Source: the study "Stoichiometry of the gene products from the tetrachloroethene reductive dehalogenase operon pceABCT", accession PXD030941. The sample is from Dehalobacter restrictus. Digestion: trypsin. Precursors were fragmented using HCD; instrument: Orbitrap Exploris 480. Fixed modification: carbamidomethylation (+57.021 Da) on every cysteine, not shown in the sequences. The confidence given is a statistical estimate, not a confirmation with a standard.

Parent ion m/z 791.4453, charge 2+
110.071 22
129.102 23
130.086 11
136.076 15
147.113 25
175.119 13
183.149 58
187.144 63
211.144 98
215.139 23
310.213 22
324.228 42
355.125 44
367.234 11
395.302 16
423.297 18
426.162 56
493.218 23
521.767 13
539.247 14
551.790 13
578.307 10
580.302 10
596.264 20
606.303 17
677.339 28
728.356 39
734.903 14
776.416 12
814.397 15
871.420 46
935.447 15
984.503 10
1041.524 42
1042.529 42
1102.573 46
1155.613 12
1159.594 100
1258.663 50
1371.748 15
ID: LPIVGPTQTEQASLK
Conf.: 99%
Next best: none
Modified residues: none | Share of listed intensity explained: 50% | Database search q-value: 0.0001
What each peak is: 129.102 -> y1-H2O | 130.086 -> y1-NH3 | 147.113 -> y1 | 183.149 -> a2 | 211.144 -> b2 | 310.213 -> internal PIV | 324.228 -> b3 | 367.234 -> internal PIVG | 395.302 -> a4 | 423.297 -> b4 | 551.790 -> y10++ | 580.302 -> y11++ | 734.903 -> y14++ | 776.416 -> y7 | 1102.573 -> y10 | 1159.594 -> y11 | 1258.663 -> y12 | 1371.748 -> y13